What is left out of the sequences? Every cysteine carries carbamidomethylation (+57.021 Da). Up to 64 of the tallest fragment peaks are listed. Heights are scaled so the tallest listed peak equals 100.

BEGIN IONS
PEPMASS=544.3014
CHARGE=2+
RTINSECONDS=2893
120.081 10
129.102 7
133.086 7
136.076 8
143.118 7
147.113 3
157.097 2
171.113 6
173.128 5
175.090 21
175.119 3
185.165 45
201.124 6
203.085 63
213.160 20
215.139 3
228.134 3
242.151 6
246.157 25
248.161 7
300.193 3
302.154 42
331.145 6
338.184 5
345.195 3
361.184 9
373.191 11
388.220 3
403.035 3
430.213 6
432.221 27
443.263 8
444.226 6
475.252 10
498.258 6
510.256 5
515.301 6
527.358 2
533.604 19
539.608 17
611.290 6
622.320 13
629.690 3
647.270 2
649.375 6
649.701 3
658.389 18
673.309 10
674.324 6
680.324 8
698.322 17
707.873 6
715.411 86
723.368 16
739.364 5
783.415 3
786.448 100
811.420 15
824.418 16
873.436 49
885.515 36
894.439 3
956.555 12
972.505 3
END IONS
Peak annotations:
175.12: y1 +R
246.16: y2 +A
361.18: y3 +D
432.22: y4 +A
658.39: y6 +LL
715.41: y7 +G
786.45: y8 +A
885.52: y9 +V
443.26: y9^2+
956.56: y10 +A
203.09: b2 +MA
302.15: b3 +V
373.19: b4 +A
430.21: b5 +G
175.09: a2
345.20: a4
143.12: int AV-CO
171.11: int AV
228.13: int VAG
242.15: int AVA
Peptide: MAVAGLLADAR
Certainty: 99%
Mods: none; Elemental formula: C46H82N14O14S; Monoisotopic mass: 1086.5856 Da; Share of listed intensity explained: 55%; Bond coverage: 9 of 10; Organism: Homo sapiens; Measured neutral mass: 1086.588 Da; Order not shown by the fragments: none

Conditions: Material from Homo sapiens was analysed. Fragment ions were generated by HCD.